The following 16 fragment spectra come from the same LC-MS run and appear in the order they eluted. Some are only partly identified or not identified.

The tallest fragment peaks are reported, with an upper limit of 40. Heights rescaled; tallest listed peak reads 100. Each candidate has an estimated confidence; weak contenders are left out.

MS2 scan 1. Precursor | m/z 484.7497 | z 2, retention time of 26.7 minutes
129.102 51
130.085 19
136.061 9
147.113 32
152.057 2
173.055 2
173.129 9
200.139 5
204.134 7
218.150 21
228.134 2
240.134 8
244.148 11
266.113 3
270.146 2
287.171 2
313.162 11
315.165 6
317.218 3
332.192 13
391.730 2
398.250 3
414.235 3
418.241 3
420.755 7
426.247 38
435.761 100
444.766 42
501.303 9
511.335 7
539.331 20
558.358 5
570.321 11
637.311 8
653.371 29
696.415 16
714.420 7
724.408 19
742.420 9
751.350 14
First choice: RSS(+79.97)LLNAK, probability 0.40 or RS(+79.97)SLLNAK, probability 0.30 or RS(+79.97)SILNAK, probability 0.30
Peak identities under the best match:
435.761: p-H3PO4²⁺
129.102: y1-H2O
426.247: b4-H3PO4
147.113: y1
653.371: b6-H3PO4
218.150: y2
539.331: b5-H3PO4
130.085: y1-NH3
724.408: b7-H3PO4
751.350: b6
332.192: y3
313.162: b3-H3PO4
637.311: b5
714.420: y7-H3PO4
315.165: y3-NH3
200.139: y2-H2O
558.358: y5
228.134: int. LN

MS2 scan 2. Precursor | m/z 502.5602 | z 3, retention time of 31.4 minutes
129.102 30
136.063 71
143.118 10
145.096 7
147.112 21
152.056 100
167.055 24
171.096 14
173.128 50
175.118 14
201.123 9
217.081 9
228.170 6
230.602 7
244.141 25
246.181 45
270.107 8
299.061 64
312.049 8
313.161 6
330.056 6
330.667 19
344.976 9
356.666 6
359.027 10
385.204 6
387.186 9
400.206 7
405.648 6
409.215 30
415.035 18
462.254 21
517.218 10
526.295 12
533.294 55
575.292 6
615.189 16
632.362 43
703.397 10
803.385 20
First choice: RSS(+79.97)M(+15.99)GSTAVATDVK, probability 0.80 or RS(+79.97)SM(+15.99)GSTAVATDVK, probability 0.15
Positional isomers that this scan does not fully resolve.
Taxon: Homo sapiens
Peak identities under the best match:
533.294: y5
246.181: y2
632.362: y6
129.102: y1-H2O
244.141: b2
462.254: y4
147.112: y1
615.189: b5
703.397: y7
517.218: b5-H3PO4
387.186: int. VATD
230.602: b4-H3PO4²⁺
228.170: y2-H2O
313.161: b3-H3PO4

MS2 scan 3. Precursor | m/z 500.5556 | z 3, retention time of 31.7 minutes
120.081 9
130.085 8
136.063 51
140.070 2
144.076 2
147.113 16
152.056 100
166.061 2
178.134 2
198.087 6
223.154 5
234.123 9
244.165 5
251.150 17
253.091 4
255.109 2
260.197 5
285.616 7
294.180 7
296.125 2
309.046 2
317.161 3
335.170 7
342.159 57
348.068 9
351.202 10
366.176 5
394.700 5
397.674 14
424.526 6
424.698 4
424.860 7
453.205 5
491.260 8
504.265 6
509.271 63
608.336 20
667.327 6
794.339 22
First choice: LHDSSGS(+79.97)QVGTGFK, probability 0.45 or LHDSS(+79.97)GSQVGTGFK, probability 0.45 or LHDS(+79.97)SGSQVGTGFK, probability 0.10
Positional isomers that this scan does not fully resolve.
Taxon: Homo sapiens
Peak identities under the best match:
509.271: y5
794.339: b8-H3PO4
608.336: y6
251.150: b2
147.113: y1
397.674: b8-H3PO4²⁺
351.202: y3
120.081: Imm-F
491.260: y5-H2O
130.085: y1-NH3
294.180: y2
366.176: b3
223.154: a2
453.205: b4
253.091: int. HD

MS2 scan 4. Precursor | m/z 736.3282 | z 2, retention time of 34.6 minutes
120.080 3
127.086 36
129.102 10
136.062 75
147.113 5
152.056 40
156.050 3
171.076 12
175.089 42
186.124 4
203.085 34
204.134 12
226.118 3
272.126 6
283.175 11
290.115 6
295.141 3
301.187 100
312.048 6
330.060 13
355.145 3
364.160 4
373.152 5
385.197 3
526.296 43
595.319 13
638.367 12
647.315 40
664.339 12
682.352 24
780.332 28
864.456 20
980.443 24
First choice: AMSTTSISS(+79.97)PQPGK, probability 0.95
Precursor mass error: -0.5 ppm | Matched intensity: 56% | Taxon: Homo sapiens | Order not shown by the fragments: A1-M2, S6-I7, S8-S9, P10-Q11
Peak identities:
301.187: y3
526.296: y5
175.089: a2
203.085: b2
780.332: y7
980.443: y9
682.352: y7-H3PO4
595.319: y6-H3PO4
204.134: y2
283.175: y3-H2O
129.102: y1-H2O
290.115: b3
147.113: y1
373.152: b4-H2O
186.124: y2-H2O
226.118: int. PQ

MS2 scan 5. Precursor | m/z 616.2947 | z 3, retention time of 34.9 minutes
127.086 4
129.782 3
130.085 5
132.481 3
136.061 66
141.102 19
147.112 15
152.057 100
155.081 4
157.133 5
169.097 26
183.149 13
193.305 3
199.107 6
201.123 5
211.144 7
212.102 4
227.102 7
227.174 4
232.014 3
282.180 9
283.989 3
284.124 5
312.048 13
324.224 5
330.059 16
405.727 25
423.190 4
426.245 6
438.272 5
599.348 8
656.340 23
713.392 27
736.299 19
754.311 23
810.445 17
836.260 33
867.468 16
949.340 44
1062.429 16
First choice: RSS(+79.97)ITEPEGPGGPNIQK, probability 0.50 or RS(+79.97)SITEPEGPGGPNIQK, probability 0.35
Positional isomers that this scan does not fully resolve.
Taxon: Homo sapiens
Peak identities under the best match:
713.392: y7
405.727: y8²⁺
754.311: b6
656.340: b6-H3PO4
736.299: b6-H2O
810.445: y8
867.468: y9
147.112: y1
599.348: y5
426.245: b4-H3PO4
284.124: int. PEG
130.085: y1-NH3
212.102: int. GPG

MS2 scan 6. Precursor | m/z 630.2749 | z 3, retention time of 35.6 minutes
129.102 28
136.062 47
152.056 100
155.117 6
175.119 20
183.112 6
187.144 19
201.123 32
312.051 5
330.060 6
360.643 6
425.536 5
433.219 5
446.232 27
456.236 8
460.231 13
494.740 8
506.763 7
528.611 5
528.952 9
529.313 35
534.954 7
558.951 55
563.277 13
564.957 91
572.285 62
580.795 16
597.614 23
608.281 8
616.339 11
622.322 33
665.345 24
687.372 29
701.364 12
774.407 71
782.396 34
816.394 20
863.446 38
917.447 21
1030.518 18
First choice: T(+79.97)LSRC(+57.02)S(+79.97)LHSASPASVR, probability 0.40 or TLS(+79.97)RC(+57.02)S(+79.97)LHSASPASVR, probability 0.25 or T(+79.97)LS(+79.97)RC(+57.02)SLHSASPASVR, probability 0.25
Positional isomers that this scan does not fully resolve.
Taxon: Homo sapiens
Peak identities under the best match:
774.407: y8
529.313: y5
687.372: y7
597.614: p-H3PO4³⁺
175.119: y1
616.339: y6
456.236: y9²⁺

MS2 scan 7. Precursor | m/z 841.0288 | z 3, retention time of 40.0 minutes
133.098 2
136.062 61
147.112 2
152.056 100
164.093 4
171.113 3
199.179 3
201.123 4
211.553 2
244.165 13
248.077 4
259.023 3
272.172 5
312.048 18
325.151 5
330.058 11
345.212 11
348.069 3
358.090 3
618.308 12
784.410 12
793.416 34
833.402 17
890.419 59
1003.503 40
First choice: EVNSC(+57.02)TTGSSNS(+79.97)TIIGSQGSETPK, probability 0.20 or EVNSC(+57.02)TTGSS(+79.97)NSTIIGSQGSETPK, probability 0.15 or EVNSC(+57.02)TTGS(+79.97)SNSTIIGSQGSETPK, probability 0.15 or EVNS(+79.97)C(+57.02)TTGSSNSTIIGSQGSETPK, probability 0.15
Positional isomers that this scan does not fully resolve.
Peak identities under the best match:
890.419: y9
1003.503: y10
833.402: y8
244.165: y2
618.308: y6
345.212: y3
325.151: b3-H2O
201.123: a2
147.112: y1

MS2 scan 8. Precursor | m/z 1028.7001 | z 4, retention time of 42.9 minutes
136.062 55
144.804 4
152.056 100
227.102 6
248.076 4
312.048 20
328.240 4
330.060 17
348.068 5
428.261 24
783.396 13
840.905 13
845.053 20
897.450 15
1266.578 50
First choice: KGGSY(+79.97)VFQSDEGPEPEAEESDLDSGSVHSASGRPDGPVR, probability 0.20 or KGGS(+79.97)YVFQSDEGPEPEAEESDLDSGSVHSASGRPDGPVR, probability 0.20 or KGGSYVFQS(+79.97)DEGPEPEAEESDLDSGSVHSASGRPDGPVR, probability 0.15 or KGGSYVFQSDEGPEPEAEES(+79.97)DLDSGSVHSASGRPDGPVR, probability 0.05
Positional isomers that this scan does not fully resolve.
Peak identities under the best match:
428.261: y4
897.450: y18²⁺
783.396: y16²⁺
840.905: y17²⁺

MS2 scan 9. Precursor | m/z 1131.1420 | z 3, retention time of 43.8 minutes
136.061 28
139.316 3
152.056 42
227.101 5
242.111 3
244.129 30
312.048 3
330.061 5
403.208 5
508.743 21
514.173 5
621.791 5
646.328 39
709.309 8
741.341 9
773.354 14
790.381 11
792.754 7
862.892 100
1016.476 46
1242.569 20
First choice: LEEGVAS(+79.97)DEEAEEAQPGSGPSPEPEGSPPAHPQ, probability 0.50 or LEEGVASDEEAEEAQPGSGPS(+79.97)PEPEGSPPAHPQ, probability 0.05
Positional isomers that this scan does not fully resolve.
Peak identities under the best match:
862.892: y18²⁺
1016.476: y10
646.328: y6
244.129: y2
508.743: y10²⁺
1242.569: y12
773.354: y8-NH3
790.381: y8
403.208: int. PPAH
227.101: y2-NH3
621.791: y12²⁺
242.111: int. PGS

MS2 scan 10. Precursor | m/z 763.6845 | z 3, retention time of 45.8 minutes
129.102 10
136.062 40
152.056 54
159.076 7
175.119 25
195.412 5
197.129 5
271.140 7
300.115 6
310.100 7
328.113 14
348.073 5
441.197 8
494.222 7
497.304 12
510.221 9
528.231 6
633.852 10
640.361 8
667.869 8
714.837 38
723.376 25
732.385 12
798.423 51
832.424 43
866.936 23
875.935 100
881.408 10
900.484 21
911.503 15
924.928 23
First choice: (-17.03)-QSELSAEES(+79.97)PEKLGTSQLHR, probability 0.90
Precursor mass error: -0.2 ppm | Matched intensity: 57% | Taxon: Homo sapiens | Order not shown by the fragments: Q1-E3, A6-K12, G14-T15, S16-H19
Peak identities:
875.935: y16-H3PO4²⁺
798.423: y7
832.424: y15-H3PO4²⁺
175.119: y1
924.928: y16²⁺
911.503: y8
328.113: b3
732.385: y13-H3PO4²⁺
881.408: y15²⁺
510.221: b5-H2O
441.197: b4
667.869: y12-H3PO4²⁺
640.361: y5
310.100: b3-H2O
159.076: int. SA
300.115: a3
528.231: b5

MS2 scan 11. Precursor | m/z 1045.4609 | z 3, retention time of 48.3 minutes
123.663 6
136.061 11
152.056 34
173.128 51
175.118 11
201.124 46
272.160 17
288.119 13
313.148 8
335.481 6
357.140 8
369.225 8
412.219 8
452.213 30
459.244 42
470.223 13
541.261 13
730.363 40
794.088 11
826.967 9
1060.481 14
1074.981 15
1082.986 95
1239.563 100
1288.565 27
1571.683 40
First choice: SLASEAPSQPSLNGGS(+79.97)PEGVESQDGVDHFR, probability 0.65 or SLASEAPSQPS(+79.97)LNGGSPEGVESQDGVDHFR, probability 0.15 or SLASEAPS(+79.97)QPSLNGGSPEGVESQDGVDHFR, probability 0.05
Positional isomers that this scan does not fully resolve.
Taxon: Homo sapiens
Peak identities under the best match:
1239.563: y24-H3PO4²⁺
173.128: a2
201.124: b2
459.244: y3
1571.683: y14
730.363: y6
1288.565: y24²⁺
272.160: b3
1060.481: y9
541.261: b6-H2O
470.223: b5-H2O
288.119: int. ASE
175.118: y1
313.148: int. PSQ
412.219: int. PSLN

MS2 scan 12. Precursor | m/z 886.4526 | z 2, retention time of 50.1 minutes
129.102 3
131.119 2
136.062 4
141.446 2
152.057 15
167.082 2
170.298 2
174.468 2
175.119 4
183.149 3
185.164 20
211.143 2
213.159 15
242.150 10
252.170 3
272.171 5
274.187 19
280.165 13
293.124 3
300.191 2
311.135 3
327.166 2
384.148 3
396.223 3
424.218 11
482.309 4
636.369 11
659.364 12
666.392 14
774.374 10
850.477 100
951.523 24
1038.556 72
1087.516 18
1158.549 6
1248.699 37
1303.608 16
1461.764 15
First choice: IVSGS(+79.97)PISTPSPSPLPR, probability 0.99
Precursor mass error: -0.6 ppm | Matched intensity: 69% | Taxon: Homo sapiens | Order not shown by the fragments: I1-V2, G4-S5, P6-I7, P10-S11, P12-S13, P14-L15
Peak identities:
850.477: y8
1038.556: y10
1248.699: y12
951.523: y9
185.164: a2
213.159: b2
1461.764: y15-H3PO4
666.392: y6
659.364: y13-H3PO4²⁺
636.369: b7-H3PO4
272.171: y2
175.119: y1
482.309: y4
183.149: int. PI-CO
300.191: b3
211.143: int. PI

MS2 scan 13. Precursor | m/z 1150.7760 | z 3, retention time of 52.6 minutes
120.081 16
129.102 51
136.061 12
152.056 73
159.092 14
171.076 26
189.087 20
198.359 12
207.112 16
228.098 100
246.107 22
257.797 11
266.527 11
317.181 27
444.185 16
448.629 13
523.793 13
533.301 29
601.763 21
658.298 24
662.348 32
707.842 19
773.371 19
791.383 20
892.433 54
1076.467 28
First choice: STGVSFWTQDS(+79.97)DENEQEQQS(+79.97)DTEEGSNKK, probability 0.20 or STGVS(+79.97)FWTQDSDENEQEQQS(+79.97)DTEEGSNKK, probability 0.20 or STGVS(+79.97)FWTQDS(+79.97)DENEQEQQSDTEEGSNKK, probability 0.15 or STGVSFWT(+79.97)QDSDENEQEQQS(+79.97)DTEEGSNKK, probability 0.10
Positional isomers that this scan does not fully resolve.
Peak identities under the best match:
228.098: b3-H2O
892.433: y8
129.102: y1-H2O
662.348: y6
533.301: y5
1076.467: y10-H3PO4
171.076: b2-H2O
246.107: b3
791.383: y7
189.087: b2
773.371: y7-H2O
120.081: Imm-F
159.092: Imm-W

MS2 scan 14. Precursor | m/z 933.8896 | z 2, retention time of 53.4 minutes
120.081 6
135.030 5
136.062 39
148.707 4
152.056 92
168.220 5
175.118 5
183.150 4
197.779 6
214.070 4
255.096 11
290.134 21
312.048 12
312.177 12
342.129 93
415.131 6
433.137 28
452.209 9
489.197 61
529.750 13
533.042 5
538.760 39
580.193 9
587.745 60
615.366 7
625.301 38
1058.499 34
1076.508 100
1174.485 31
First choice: (+42.01)-TEC(+57.02)FLPPTSS(+79.97)PSEHR, probability 0.75 or (+42.01)-TEC(+57.02)FLPPTS(+79.97)SPSEHR, probability 0.10 or (+42.01)-TEC(+57.02)FLPPT(+79.97)SSPSEHR, probability 0.05
Positional isomers that this scan does not fully resolve.
Taxon: Homo sapiens
Peak identities under the best match:
1076.508: y10-H3PO4
587.745: y10²⁺
538.760: y10-H3PO4²⁺
625.301: y5
1174.485: y10
433.137: b3
312.177: y2
255.096: b2-H2O
415.131: b3-H2O
120.081: Imm-F
175.118: y1

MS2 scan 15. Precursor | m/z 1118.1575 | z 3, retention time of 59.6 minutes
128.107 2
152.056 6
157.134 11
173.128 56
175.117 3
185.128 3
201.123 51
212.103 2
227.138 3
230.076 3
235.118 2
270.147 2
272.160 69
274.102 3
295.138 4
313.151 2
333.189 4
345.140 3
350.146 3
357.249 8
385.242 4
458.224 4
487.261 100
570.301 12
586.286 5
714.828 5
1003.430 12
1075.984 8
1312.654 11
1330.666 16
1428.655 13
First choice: TVAIS(+79.97)DAAQLPHDYC(+57.02)TTPGGTLFSTT(+79.97)PGGTR, probability 0.45 or TVAISDAAQLPHDY(+79.97)C(+57.02)TTPGGTLFSTT(+79.97)PGGTR, probability 0.20 or TVAISDAAQLPHDYC(+57.02)TT(+79.97)PGGTLFSTT(+79.97)PGGTR, probability 0.15
Positional isomers that this scan does not fully resolve.
Peak identities under the best match:
487.261: y5
272.160: b3
173.128: a2
201.123: b2
1330.666: y14-H3PO4
1428.655: y14
570.301: y6-H3PO4
1003.430: y9
157.134: int. AI-CO
357.249: a4
714.828: y14²⁺
385.242: b4
333.189: y3
350.146: int. PHD
185.128: int. AI
175.117: y1
235.118: int. PH
313.151: int. TPGG
212.103: int. PGG

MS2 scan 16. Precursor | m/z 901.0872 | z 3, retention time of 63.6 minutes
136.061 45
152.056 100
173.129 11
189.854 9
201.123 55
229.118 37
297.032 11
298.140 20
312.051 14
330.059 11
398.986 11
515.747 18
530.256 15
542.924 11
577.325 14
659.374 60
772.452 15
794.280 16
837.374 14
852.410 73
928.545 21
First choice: DLS(+79.97)LGLDDSRTNT(+79.97)PQGVLPSSQLK, probability 0.35 or DLS(+79.97)LGLDDS(+79.97)RTNTPQGVLPSSQLK, probability 0.15 or DLSLGLDDS(+79.97)RTNT(+79.97)PQGVLPSSQLK, probability 0.15 or DLS(+79.97)LGLDDSRT(+79.97)NTPQGVLPSSQLK, probability 0.10
Positional isomers that this scan does not fully resolve.
Peak identities under the best match:
659.374: y6
201.123: a2
229.118: b2
928.545: y9
298.140: b3-H3PO4
772.452: y7
577.325: y11²⁺

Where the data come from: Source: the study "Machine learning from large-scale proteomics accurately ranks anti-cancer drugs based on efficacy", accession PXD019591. Taxon: Homo sapiens. Conditions of this sample: material: cancer cell line. The protease here was trypsin. Instrument of acquisition: Q Exactive Plus.